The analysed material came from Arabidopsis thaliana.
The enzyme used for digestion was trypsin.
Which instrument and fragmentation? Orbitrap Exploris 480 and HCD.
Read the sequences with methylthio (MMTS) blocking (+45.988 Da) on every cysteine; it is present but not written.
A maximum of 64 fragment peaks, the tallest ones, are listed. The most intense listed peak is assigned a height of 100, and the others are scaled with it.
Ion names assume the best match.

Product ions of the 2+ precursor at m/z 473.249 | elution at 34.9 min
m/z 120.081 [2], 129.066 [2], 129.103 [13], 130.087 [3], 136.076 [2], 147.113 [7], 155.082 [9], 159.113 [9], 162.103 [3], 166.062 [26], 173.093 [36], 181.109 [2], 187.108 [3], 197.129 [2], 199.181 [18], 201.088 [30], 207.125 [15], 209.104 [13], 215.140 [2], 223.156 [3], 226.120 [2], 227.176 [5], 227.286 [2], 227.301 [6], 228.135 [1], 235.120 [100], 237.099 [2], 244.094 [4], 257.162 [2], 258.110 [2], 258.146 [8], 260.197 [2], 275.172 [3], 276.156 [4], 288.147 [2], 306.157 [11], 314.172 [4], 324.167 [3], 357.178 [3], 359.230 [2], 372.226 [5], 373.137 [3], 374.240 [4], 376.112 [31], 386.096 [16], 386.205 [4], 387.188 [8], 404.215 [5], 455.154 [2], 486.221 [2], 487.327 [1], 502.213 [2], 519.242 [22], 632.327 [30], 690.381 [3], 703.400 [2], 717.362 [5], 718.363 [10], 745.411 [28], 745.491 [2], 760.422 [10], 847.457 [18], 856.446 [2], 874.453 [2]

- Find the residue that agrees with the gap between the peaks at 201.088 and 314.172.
  Delta = 113.084; match: leucine or isoleucine (L/I) (residue mass 113.084).

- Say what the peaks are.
  * 147.113 = y1
* 276.156 = y2
* 404.215 = y3
* 519.242 = y4
* 632.327 = y5
* 745.411 = y6
* 874.453 = y7
* 201.088 = b2
* 314.172 = b3
* 129.103 = y1-H2O
* 130.087 = y1-NH3
* 258.146 = y2-H2O
* 386.205 = y3-H2O
* 387.188 = y3-NH3
* 502.213 = y4-NH3
* 856.446 = y7-H2O
* 173.093 = a2
* 357.178 = int(IDQ)
* 373.137 = int(DQE)
* 486.221 = int(IDQE)

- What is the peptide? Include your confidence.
  AEIIDQEK
How sure: 0.99